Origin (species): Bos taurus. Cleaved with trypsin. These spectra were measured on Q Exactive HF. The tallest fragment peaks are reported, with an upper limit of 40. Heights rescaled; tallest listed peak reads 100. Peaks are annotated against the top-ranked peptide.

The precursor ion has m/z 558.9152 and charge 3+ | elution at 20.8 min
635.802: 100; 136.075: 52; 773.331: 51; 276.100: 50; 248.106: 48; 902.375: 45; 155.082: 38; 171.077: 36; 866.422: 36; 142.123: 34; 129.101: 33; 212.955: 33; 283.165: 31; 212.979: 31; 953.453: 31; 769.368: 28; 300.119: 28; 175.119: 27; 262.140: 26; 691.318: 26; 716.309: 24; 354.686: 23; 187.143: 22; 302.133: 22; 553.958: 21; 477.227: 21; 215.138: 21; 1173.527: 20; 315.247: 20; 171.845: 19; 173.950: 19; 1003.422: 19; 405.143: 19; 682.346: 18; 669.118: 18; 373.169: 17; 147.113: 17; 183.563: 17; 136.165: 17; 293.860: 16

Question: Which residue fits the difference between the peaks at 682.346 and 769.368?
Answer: Subtraction gives 87.022, which matches the residue mass of serine (S) (87.032).

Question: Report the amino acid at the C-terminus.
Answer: It is lysine (K).

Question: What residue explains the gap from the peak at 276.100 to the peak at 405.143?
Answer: The step is 129.043; glutamate (E) has residue mass 129.043 and matches it.

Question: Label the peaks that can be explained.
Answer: y1 (147.113); y2 (262.140); y5 (682.346); y6 (769.368); y7 (866.422); y8 (953.453); y8++ (477.227); y10 (1173.527); y11++ (635.802); b2 (276.100); b3 (405.143); y1-H2O (129.101); y3-H2O (373.169); y12-H2O++ (691.318); a2 (248.106); int. PG (155.082); imm. Y (136.075)

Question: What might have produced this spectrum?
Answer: TC[+71.0371]EPGYSPSYKEDK [near certain]